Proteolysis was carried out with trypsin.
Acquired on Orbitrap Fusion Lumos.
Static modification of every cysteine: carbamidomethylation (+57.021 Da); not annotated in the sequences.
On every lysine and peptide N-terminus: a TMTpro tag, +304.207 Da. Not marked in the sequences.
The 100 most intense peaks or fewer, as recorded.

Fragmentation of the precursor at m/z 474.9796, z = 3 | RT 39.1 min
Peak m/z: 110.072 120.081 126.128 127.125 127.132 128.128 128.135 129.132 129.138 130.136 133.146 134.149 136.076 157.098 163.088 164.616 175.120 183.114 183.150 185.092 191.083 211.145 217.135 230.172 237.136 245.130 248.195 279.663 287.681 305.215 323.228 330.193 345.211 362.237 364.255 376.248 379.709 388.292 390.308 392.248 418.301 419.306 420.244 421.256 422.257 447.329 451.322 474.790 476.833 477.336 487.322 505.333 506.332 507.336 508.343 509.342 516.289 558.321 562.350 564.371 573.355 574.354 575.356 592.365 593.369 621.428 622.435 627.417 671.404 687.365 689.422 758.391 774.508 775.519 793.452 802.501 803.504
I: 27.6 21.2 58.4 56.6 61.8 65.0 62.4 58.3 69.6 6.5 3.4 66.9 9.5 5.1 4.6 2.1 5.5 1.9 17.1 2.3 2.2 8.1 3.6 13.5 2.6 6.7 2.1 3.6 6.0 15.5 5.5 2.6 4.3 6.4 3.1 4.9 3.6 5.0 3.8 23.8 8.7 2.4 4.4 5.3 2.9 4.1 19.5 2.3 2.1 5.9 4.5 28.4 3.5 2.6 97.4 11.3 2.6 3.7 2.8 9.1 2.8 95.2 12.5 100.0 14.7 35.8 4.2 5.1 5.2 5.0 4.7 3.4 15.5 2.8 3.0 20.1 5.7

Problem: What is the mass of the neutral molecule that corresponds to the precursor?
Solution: 1421.917 Da [(m/z − 1.00728) × 3].

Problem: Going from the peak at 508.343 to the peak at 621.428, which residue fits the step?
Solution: That is a gap of 113.085, so it matches leucine or isoleucine (L/I) (residue mass 113.084).

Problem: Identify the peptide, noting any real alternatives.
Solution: SLSPIIGK [almost certain, 99%]

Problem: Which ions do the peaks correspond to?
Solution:
y1	451.32
y2	508.34
y3	621.43
b1	392.25
b2	505.33
b3	592.37
b4	689.42
b5	802.50
b2-H2O	487.32
b3-H2O	574.35
b4-H2O	671.40
a1	364.26
a2	477.34
a3	564.37
a5	774.51
SP-CO internal	157.10
PI-CO internal	183.15
SP internal	185.09
PI internal	211.15
intact tag	305.22
tag reporter	126.13
tag reporter	127.13
tag reporter	127.13
tag reporter	128.13
tag reporter	128.14
tag reporter	129.13
tag reporter	129.14
tag reporter	130.14
tag reporter	133.15
tag reporter	134.15
b2 iso1	506.33
y2 iso1	509.34
b3-H2O iso1	575.36
b3 iso1	593.37
y3 iso1	622.44
b5 iso1	803.50

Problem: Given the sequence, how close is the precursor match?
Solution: The computed m/z is 474.9774; the error is therefore +4.7 ppm.

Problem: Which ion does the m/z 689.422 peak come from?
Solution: Peak at m/z 689.422, assigned b4: the first 4 residues (SLSP), charge 1+.

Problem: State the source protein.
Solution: Band 4.1-like protein 1 (Epb41l1, Q9Z2H5), residues 780 to 787.